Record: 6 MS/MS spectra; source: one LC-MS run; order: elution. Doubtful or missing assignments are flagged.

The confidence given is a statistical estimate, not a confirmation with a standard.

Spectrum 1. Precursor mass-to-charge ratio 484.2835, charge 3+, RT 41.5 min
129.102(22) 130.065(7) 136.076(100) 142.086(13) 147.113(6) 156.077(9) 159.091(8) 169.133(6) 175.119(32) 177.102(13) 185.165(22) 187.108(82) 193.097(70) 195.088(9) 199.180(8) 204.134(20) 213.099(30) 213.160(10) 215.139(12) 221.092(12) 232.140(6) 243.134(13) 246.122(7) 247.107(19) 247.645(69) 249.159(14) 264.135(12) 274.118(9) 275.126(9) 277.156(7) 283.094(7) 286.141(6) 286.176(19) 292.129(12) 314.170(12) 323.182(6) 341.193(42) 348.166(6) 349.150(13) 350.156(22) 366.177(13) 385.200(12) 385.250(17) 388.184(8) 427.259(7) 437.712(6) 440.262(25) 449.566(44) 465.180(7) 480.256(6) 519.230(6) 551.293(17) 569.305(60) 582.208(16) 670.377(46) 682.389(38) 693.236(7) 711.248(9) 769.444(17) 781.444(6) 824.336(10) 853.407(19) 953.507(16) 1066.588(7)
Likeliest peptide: VK(+58.01)VLGDVIEVHGK, 70%
Peak assignments:
129.102(22)[y1-H2O] 130.065(7)[?] 136.076(100)[?] 142.086(13)[?] 147.113(6)[y1] 156.077(9)[?] 159.091(8)[?] 169.133(6)[?] 175.119(32)[?] 177.102(13)[?] 185.165(22)[?] 187.108(82)[y2-NH3] 193.097(70)[?] 195.088(9)[?] 199.180(8)[?] 204.134(20)[y2] 213.099(30)[?] 213.160(10)[?] 215.139(12)[?] 221.092(12)[?] 232.140(6)[?] 243.134(13)[?] 246.122(7)[?] 247.107(19)[?] 247.645(69)[?] 249.159(14)[?] 264.135(12)[?] 274.118(9)[?] 275.126(9)[?] 277.156(7)[?] 283.094(7)[?] 286.141(6)[int(LGD)] 286.176(19)[b2] 292.129(12)[?] 314.170(12)[?] 323.182(6)[y3-H2O] 341.193(42)[y3] 348.166(6)[int(EVH-H2O)] 349.150(13)[?] 350.156(22)[?] 366.177(13)[int(EVH)] 385.200(12)[?] 385.250(17)[?] 388.184(8)[?] 427.259(7)[?] 437.712(6)[?] 440.262(25)[y4] 449.566(44)[?] 465.180(7)[?] 480.256(6)[?] 519.230(6)[?] 551.293(17)[y5-H2O] 569.305(60)[y5] 582.208(16)[?] 670.377(46)[b6] 682.389(38)[y6] 693.236(7)[?] 711.248(9)[?] 769.444(17)[b7] 781.444(6)[?] 824.336(10)[?] 853.407(19)[?] 953.507(16)[y9] 1066.588(7)[y10]

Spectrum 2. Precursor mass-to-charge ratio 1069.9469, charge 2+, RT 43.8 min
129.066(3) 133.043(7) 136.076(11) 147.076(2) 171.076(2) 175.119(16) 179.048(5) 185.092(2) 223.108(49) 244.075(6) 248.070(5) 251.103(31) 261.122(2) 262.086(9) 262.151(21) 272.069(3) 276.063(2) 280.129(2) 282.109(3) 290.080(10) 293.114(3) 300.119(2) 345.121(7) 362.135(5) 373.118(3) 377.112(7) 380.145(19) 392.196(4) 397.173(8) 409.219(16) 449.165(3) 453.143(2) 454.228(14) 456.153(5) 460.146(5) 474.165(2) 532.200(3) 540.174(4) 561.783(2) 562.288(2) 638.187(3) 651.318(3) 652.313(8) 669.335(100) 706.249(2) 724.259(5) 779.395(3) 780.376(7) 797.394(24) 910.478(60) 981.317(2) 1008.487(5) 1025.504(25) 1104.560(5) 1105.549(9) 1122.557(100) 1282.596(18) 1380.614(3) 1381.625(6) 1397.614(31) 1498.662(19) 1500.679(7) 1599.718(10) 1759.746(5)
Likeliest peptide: SYEC(+57.02)TTDC(+57.02)PN(+0.98)LQPYFSR, 99%
Calculated monoisotopic mass: 2137.8721 Da
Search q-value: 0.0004
From protein: Gamma-crystallin B (CRYGB, P07316)
Peak assignments:
129.066(3)[?] 133.043(7)[immonium C(cam)] 136.076(11)[immonium Y] 147.076(2)[?] 171.076(2)[?] 175.119(16)[y1] 179.048(5)[?] 185.092(2)[?] 223.108(49)[a2] 244.075(6)[int(C(+57.02)T-H2O)] 248.070(5)[int(DC(+57.02)-CO)] 251.103(31)[b2] 261.122(2)[int(PY)] 262.086(9)[int(C(+57.02)T)] 262.151(21)[y2] 272.069(3)[int(EC(+57.02)-H2O)] 276.063(2)[int(DC(+57.02))] 280.129(2)[?] 282.109(3)[?] 290.080(10)[int(EC(+57.02))] 293.114(3)[int(YE)] 300.119(2)[?] 345.121(7)[?] 362.135(5)[b3-H2O] 373.118(3)[int(DC(+57.02)P)] 377.112(7)[int(TDC(+57.02))] 380.145(19)[b3] 392.196(4)[y3-NH3] 397.173(8)[?] 409.219(16)[y3] 449.165(3)[?] 453.143(2)[int(YEC(+57.02))] 454.228(14)[int(PN(+0.98)LQ)] 456.153(5)[?] 460.146(5)[?] 474.165(2)[int(TDC(+57.02)P)] 532.200(3)[?] 540.174(4)[b4] 561.783(2)[y9^2] 562.288(2)[y9^2 isotope] 638.187(3)[?] 651.318(3)[?] 652.313(8)[y5-NH3] 669.335(100)[y5] 706.249(2)[?] 724.259(5)[b6-H2O] 779.395(3)[?] 780.376(7)[?] 797.394(24)[y6] 910.478(60)[y7] 981.317(2)[?] 1008.487(5)[y8-NH3] 1025.504(25)[y8] 1104.560(5)[?] 1105.549(9)[?] 1122.557(100)[y9] 1282.596(18)[y10] 1380.614(3)[?] 1381.625(6)[?] 1397.614(31)[y11] 1498.662(19)[y12] 1500.679(7)[?] 1599.718(10)[y13] 1759.746(5)[y14]

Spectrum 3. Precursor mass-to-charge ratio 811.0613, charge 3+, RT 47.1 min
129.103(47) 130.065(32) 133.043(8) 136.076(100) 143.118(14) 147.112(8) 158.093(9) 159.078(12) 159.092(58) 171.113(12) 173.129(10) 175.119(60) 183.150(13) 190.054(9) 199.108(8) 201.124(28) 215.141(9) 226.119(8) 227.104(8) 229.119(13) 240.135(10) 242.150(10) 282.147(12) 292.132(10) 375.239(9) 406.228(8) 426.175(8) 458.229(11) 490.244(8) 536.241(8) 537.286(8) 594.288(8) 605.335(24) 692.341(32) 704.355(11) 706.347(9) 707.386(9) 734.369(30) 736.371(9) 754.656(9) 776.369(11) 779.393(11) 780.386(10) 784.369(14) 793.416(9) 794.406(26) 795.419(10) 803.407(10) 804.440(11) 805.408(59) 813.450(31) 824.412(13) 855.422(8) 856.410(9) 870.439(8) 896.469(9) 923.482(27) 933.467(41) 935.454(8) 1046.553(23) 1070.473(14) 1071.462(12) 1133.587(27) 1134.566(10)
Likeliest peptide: VELHN(+0.98)TSC(+57.02)QVQSLQAETESLR selected as M+1, 90%
Calculated monoisotopic mass: 2429.1493 Da
From protein: Phakinin (BFSP2, Q13515)
Peak assignments:
129.103(47)[?] 130.065(32)[?] 133.043(8)[immonium C(cam)] 136.076(100)[?] 143.118(14)[?] 147.112(8)[?] 158.093(9)[y1-NH3] 159.078(12)[?] 159.092(58)[?] 171.113(12)[?] 173.129(10)[?] 175.119(60)[y1] 183.150(13)[?] 190.054(9)[?] 199.108(8)[?] 201.124(28)[a2] 215.141(9)[?] 226.119(8)[?] 227.104(8)[?] 229.119(13)[b2] 240.135(10)[b4^2] 242.150(10)[?] 282.147(12)[?] 292.132(10)[?] 375.239(9)[y3] 406.228(8)[?] 426.175(8)[?] 458.229(11)[y8-H2O^2] 490.244(8)[?] 536.241(8)[?] 537.286(8)[?] 594.288(8)[b5] 605.335(24)[y5] 692.341(32)[?] 704.355(11)[?] 706.347(9)[?] 707.386(9)[?] 734.369(30)[y6] 736.371(9)[y13-NH3^2] 754.656(9)[?] 776.369(11)[?] 779.393(11)[?] 780.386(10)[?] 784.369(14)[?] 793.416(9)[?] 794.406(26)[?] 795.419(10)[?] 803.407(10)[?] 804.440(11)[?] 805.408(59)[y7] 813.450(31)[?] 824.412(13)[?] 855.422(8)[?] 856.410(9)[?] 870.439(8)[?] 896.469(9)[?] 923.482(27)[?] 933.467(41)[y8] 935.454(8)[?] 1046.553(23)[y9] 1070.473(14)[b9] 1071.462(12)[?] 1133.587(27)[y10] 1134.566(10)[?]

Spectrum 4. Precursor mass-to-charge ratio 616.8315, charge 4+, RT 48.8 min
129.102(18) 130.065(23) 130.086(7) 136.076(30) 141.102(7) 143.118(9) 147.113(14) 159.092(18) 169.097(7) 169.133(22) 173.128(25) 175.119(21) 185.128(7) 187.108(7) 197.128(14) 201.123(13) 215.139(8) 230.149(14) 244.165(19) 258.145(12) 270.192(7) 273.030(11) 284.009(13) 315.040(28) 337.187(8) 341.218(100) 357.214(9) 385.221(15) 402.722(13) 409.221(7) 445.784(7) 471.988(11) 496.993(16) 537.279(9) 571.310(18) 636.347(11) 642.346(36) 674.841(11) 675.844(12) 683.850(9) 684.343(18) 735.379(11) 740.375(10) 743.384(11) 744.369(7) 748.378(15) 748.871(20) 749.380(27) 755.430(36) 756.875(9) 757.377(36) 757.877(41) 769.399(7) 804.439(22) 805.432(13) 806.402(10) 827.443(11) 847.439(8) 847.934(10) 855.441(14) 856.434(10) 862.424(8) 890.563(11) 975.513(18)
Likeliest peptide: LRDKQWH(+15.99)LEGSFPVLATEPPK, 35% or LRDKQWHLEGSFP(+15.99)VLATEPPK, 20% or LRDKQW(+15.99)HLEGSFPVLATEPPK, 10%
These differ only in where the modification sits.
Peak assignments, assuming the first:
129.102(18)[y1-H2O] 130.065(23)[?] 130.086(7)[y1-NH3] 136.076(30)[?] 141.102(7)[?] 143.118(9)[?] 147.113(14)[y1] 159.092(18)[immonium W] 169.097(7)[?] 169.133(22)[?] 173.128(25)[?] 175.119(21)[?] 185.128(7)[?] 187.108(7)[?] 197.128(14)[?] 201.123(13)[?] 215.139(8)[?] 230.149(14)[?] 244.165(19)[y2] 258.145(12)[?] 270.192(7)[b2] 273.030(11)[?] 284.009(13)[?] 315.040(28)[?] 337.187(8)[?] 341.218(100)[y3] 357.214(9)[?] 385.221(15)[b3] 402.722(13)[?] 409.221(7)[?] 445.784(7)[?] 471.988(11)[?] 496.993(16)[?] 537.279(9)[?] 571.310(18)[y5] 636.347(11)[?] 642.346(36)[y6] 674.841(11)[b11-H2O^2] 675.844(12)[?] 683.850(9)[b11^2] 684.343(18)[?] 735.379(11)[?] 740.375(10)[?] 743.384(11)[?] 744.369(7)[?] 748.378(15)[b12-H2O^2] 748.871(20)[b12-NH3^2] 749.380(27)[?] 755.430(36)[y7] 756.875(9)[?] 757.377(36)[b12^2] 757.877(41)[b12^2 isotope] 769.399(7)[?] 804.439(22)[?] 805.432(13)[?] 806.402(10)[?] 827.443(11)[?] 847.439(8)[?] 847.934(10)[?] 855.441(14)[b14^2] 856.434(10)[?] 862.424(8)[?] 890.563(11)[?] 975.513(18)[?]

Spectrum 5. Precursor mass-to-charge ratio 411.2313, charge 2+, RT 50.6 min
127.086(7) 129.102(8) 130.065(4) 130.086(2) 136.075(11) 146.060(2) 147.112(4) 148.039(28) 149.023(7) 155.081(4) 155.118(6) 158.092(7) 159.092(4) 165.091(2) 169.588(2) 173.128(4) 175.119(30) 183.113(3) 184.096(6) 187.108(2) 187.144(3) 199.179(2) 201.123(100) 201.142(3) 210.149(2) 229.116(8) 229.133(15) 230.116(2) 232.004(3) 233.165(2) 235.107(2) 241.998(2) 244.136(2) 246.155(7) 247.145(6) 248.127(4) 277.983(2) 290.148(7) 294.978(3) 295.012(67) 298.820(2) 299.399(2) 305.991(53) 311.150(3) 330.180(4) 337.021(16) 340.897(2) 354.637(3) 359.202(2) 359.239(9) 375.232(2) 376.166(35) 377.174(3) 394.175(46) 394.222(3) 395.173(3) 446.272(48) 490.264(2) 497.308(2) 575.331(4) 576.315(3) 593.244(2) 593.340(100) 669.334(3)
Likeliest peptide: DLFSLAR, 98%
Calculated monoisotopic mass: 820.4443 Da
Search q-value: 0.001
From protein: Puromycin-sensitive aminopeptidase (NPEPPS, P55786)
Peak assignments:
127.086(7)[?] 129.102(8)[?] 130.065(4)[?] 130.086(2)[?] 136.075(11)[?] 146.060(2)[?] 147.112(4)[?] 148.039(28)[?] 149.023(7)[?] 155.081(4)[?] 155.118(6)[?] 158.092(7)[y1-NH3] 159.092(4)[?] 165.091(2)[?] 169.588(2)[?] 173.128(4)[?] 175.119(30)[y1] 183.113(3)[?] 184.096(6)[?] 187.108(2)[?] 187.144(3)[?] 199.179(2)[?] 201.123(100)[a2] 201.142(3)[?] 210.149(2)[?] 229.116(8)[b2] 229.133(15)[?] 230.116(2)[?] 232.004(3)[?] 233.165(2)[?] 235.107(2)[int(FS)] 241.998(2)[?] 244.136(2)[?] 246.155(7)[y2] 247.145(6)[?] 248.127(4)[?] 277.983(2)[?] 290.148(7)[?] 294.978(3)[?] 295.012(67)[?] 298.820(2)[?] 299.399(2)[?] 305.991(53)[?] 311.150(3)[?] 330.180(4)[?] 337.021(16)[?] 340.897(2)[?] 354.637(3)[?] 359.202(2)[?] 359.239(9)[y3] 375.232(2)[?] 376.166(35)[?] 377.174(3)[?] 394.175(46)[?] 394.222(3)[?] 395.173(3)[?] 446.272(48)[y4] 490.264(2)[?] 497.308(2)[?] 575.331(4)[y5-H2O] 576.315(3)[y5-NH3] 593.244(2)[?] 593.340(100)[y5] 669.334(3)[?]

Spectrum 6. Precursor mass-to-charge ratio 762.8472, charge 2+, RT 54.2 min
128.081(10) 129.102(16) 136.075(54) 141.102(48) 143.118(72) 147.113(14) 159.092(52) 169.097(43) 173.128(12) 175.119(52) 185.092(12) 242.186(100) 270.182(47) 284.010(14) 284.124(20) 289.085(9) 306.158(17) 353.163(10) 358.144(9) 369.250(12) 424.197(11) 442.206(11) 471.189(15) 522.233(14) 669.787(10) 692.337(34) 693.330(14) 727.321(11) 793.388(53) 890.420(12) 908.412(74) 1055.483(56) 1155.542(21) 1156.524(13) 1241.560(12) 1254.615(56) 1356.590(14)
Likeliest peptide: APS(+27.99)WFDTGLSEMR, 90%
Calculated monoisotopic mass: 1523.6715 Da
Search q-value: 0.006
From protein: Alpha-crystallin B chain (CRYAB, P02511)
Peak assignments:
128.081(10)[?] 129.102(16)[?] 136.075(54)[?] 141.102(48)[a2] 143.118(72)[?] 147.113(14)[?] 159.092(52)[immonium W] 169.097(43)[b2] 173.128(12)[?] 175.119(52)[y1] 185.092(12)[?] 242.186(100)[?] 270.182(47)[?] 284.010(14)[?] 284.124(20)[b3] 289.085(9)[?] 306.158(17)[y2] 353.163(10)[?] 358.144(9)[?] 369.250(12)[?] 424.197(11)[?] 442.206(11)[?] 471.189(15)[?] 522.233(14)[y4] 669.787(10)[y11-H2O^2] 692.337(34)[y6] 693.330(14)[?] 727.321(11)[y12^2] 793.388(53)[y7] 890.420(12)[?] 908.412(74)[y8] 1055.483(56)[y9] 1155.542(21)[?] 1156.524(13)[?] 1241.560(12)[y10] 1254.615(56)[?] 1356.590(14)[y11]

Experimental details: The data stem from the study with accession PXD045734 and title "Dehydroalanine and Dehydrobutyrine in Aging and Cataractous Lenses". Origin (species): Homo sapiens. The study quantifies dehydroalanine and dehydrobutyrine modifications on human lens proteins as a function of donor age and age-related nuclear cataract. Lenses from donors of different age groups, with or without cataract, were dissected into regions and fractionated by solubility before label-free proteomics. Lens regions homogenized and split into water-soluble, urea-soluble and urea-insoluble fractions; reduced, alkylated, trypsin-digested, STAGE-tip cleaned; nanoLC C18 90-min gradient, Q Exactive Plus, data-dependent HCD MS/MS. Experimental condition: material: lens fiber cells; extract: urea-insoluble fraction; lens region: inner nucleus. Proteins were proteolysed with trypsin. Fragmentation type: HCD.